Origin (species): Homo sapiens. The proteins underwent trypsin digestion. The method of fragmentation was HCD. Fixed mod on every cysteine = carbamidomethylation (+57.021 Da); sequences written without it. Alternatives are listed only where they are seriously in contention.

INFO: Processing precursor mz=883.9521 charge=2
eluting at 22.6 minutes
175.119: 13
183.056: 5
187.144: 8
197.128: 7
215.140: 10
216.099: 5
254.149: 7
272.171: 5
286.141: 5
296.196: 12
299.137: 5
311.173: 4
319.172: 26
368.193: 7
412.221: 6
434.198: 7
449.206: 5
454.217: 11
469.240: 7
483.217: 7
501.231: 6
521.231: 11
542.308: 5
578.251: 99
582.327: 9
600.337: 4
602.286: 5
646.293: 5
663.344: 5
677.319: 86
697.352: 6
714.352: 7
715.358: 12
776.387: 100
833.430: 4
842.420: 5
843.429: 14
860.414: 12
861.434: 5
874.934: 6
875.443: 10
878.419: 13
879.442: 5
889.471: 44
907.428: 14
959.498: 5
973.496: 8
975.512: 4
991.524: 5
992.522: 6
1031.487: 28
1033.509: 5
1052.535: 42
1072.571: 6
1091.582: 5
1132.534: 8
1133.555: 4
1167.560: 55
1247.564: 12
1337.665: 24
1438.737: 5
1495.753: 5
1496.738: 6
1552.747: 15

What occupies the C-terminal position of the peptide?
Arginine (R)

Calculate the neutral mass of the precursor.
1765.890 Da, found by subtracting 1.00728 from the m/z and multiplying the difference by 2.

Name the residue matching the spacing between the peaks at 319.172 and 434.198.
The two peaks differ by 115.026; this matches aspartate (D), residue mass 115.027.

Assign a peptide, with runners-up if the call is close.
- LTGGTK[+42.0106]DYIVVGSDSGR (confident)

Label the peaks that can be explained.
175.119	y1
187.144	a2
197.128	b2-H2O
215.140	b2
216.099	internal-TGG
254.149	b3-H2O
286.141	internal-K[+42.0106]D
311.173	b4-H2O
319.172	y3
412.221	b5-H2O
434.198	y4
521.231	y5
578.251	y6
582.327	b6-H2O
600.337	b6
677.319	y7
697.352	b7-H2O
715.358	b7
776.387	y8
860.414	b8-H2O
874.934	p-H2O 2+
875.443	p-NH3 2+
878.419	b8
889.471	y9
973.496	b9-H2O
1052.535	y10
1072.571	b10-H2O
1167.560	y11
1337.665	y12
1552.747	y15

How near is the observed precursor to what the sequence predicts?
Theoretical m/z = 883.9496, thus error = +2.8 ppm.

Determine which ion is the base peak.
That peak, m/z 776.387, is y8: the last 8 residues (VVGSDSGR), charge 1+.

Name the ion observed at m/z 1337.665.
The signal at m/z 1337.665 is annotated y12: the last 12 residues (KDYIVVGSDSGR), charge 1+.

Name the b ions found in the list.
b2, b6, b7 and b8.